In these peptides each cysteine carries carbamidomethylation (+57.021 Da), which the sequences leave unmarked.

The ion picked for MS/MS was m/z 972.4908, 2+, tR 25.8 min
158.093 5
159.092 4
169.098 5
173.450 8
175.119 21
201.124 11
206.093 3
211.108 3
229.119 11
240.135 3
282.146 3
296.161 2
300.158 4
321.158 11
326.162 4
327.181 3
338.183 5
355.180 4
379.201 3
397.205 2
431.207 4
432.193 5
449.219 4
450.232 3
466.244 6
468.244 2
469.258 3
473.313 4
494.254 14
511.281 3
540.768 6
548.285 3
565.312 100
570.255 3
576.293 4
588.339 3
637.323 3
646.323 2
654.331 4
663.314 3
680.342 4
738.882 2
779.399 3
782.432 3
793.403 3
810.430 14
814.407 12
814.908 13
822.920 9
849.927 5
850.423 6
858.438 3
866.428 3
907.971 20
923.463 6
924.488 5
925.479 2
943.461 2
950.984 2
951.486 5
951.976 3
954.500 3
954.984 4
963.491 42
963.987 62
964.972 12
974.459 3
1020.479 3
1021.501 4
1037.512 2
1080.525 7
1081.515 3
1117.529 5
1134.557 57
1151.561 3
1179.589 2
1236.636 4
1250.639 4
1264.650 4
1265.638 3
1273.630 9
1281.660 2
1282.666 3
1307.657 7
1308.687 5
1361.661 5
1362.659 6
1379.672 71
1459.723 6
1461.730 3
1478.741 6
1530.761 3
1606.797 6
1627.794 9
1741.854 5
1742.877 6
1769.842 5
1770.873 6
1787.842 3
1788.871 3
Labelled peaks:
m/z 175.12: y1
m/z 338.18: y2
m/z 466.24: y3
m/z 565.31: y4
m/z 680.34: y5
m/z 779.40: y6
m/z 866.43: y7
m/z 923.46: y8
m/z 1037.51: y9
m/z 1134.56: y10
m/z 738.88: y12^2
m/z 822.92: y14^2
m/z 858.44: y15^2
m/z 907.97: y16^2
m/z 229.12: b2
m/z 300.16: b3
m/z 397.21: b4
m/z 468.24: b5
m/z 654.33: b6
m/z 810.43: b7
m/z 1264.65: b12
m/z 1379.67: b13
m/z 1478.74: b14
m/z 1606.80: b15
m/z 1769.84: b16
m/z 158.09: y1-NH3
m/z 321.16: y2-NH3
m/z 449.22: y3-NH3
m/z 548.29: y4-NH3
m/z 663.31: y5-NH3
m/z 1020.48: y9-NH3
m/z 1117.53: y10-NH3
m/z 1273.63: y11-NH3
m/z 637.32: y11-NH3^2
m/z 1459.72: y12-NH3
m/z 1530.76: y13-NH3
m/z 1627.79: y14-NH3
m/z 814.41: y14-NH3^2
m/z 849.93: y15-NH3^2
m/z 211.11: b2-H2O
m/z 282.15: b3-H2O
m/z 379.20: b4-H2O
m/z 450.23: b5-H2O
m/z 793.40: b7-NH3
m/z 1361.66: b13-H2O
m/z 1362.66: b13-NH3
m/z 1461.73: b14-NH3
m/z 201.12: a2
m/z 782.43: a7
m/z 963.49: parent-H2O^2
m/z 963.99: parent-NH3^2
m/z 169.10: int. AP
m/z 240.14: int. APA
m/z 355.18: int. PAW
m/z 511.28: int. PAWR
m/z 570.26: int. PNGSVD
m/z 159.09: Imm-W
m/z 814.91: y14-NH3^2+i
m/z 850.42: y15-NH3^2+i
Hits: {"EVAPAWRPNGSVDVQYR": "confident"}
Chemical formula: C86H130N26O26
Monoisotopic mass: 1942.9650 Da
Mass error: +1.1 ppm
Explained intensity: 78%
Cleavages seen: 16 of 16
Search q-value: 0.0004
Organism: Fusobacterium nucleatum
Residues whose order the peaks leave open: none

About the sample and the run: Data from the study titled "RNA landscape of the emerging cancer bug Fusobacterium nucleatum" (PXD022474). The sample comes from Fusobacterium nucleatum subsp. nucleatum ATCC 23726. Sample conditions: strain: ATCC 23726. Protease used: trypsin. Run on Orbitrap Fusion, fragmented with HCD.